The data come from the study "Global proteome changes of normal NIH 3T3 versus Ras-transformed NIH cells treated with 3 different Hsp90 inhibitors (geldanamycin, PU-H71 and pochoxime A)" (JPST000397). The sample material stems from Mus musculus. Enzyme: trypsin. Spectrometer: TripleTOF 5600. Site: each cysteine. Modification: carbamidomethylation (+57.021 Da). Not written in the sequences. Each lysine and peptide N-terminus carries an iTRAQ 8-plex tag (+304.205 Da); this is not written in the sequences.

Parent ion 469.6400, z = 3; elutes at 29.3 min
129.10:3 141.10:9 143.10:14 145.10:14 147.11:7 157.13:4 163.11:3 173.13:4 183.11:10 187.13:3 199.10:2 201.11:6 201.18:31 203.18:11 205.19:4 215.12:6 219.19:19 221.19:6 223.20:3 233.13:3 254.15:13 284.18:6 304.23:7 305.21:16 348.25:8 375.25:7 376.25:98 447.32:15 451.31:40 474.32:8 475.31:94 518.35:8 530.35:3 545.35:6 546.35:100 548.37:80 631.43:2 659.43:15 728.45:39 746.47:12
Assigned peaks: y1 (451.31); y2 (548.37); b1 (376.25); b2 (475.31); b3 (546.35); b4 (659.43); b5 (746.47); y2-H2O (530.35); b5-H2O (728.45); a1 (348.25); a2 (447.32); a3 (518.35); intact tag (305.21)
Plausible peptides: {"AVAISLPK": "99%"}
Modified residues: only the fixed ones
Molecular formula: C51[13C]14H115N15[15N]2O16
Monoisotopic mass: 1405.9118 Da
Mass error: -9.7 ppm
Intensity explained: 72%
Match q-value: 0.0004
Neutral mass: 1405.898 Da
Order not shown by the fragments: none